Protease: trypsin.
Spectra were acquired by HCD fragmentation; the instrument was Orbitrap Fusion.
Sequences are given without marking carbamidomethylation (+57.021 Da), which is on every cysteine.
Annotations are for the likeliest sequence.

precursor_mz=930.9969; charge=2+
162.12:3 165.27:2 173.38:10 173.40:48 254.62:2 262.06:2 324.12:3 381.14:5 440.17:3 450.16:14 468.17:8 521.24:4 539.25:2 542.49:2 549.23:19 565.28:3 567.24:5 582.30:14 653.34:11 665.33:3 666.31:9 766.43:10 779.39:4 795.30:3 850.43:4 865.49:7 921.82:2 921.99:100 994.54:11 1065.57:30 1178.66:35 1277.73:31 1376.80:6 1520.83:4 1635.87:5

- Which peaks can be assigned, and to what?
  y4 (582.30), y5 +A (653.34), y6 +L (766.43), y7 +V (865.49), y8 +E (994.54), y9 +A (1065.57), y10 +L (1178.66), y11 +V (1277.73), y12 +V (1376.80), y15 +DGS (1635.87), y4-NH3 (565.28), b3-NH3 (324.12), b4-NH3 (381.14), b5-NH3 (468.17), b6-NH3 (567.24), b7-H2O (665.33), b7-NH3 (666.31), b8-NH3 (779.39), b9-NH3 (850.43), parent-H2O++ (921.99)

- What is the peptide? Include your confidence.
  QPDGSVVLAEVLAPYFR
Confidence in the match: very high
Other possibilities: nothing close

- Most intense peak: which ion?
  m/z 921.99, ion parent-H2O++, the whole peptide after loss of water.

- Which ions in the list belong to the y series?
  y4, y5, y6, y7, y8, y9, y10, y11, y12 and y15.

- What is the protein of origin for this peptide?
  Serine--tRNA ligase (serS, A0A0D8FR43), residues 413 to 429.

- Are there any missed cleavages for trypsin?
  None were missed.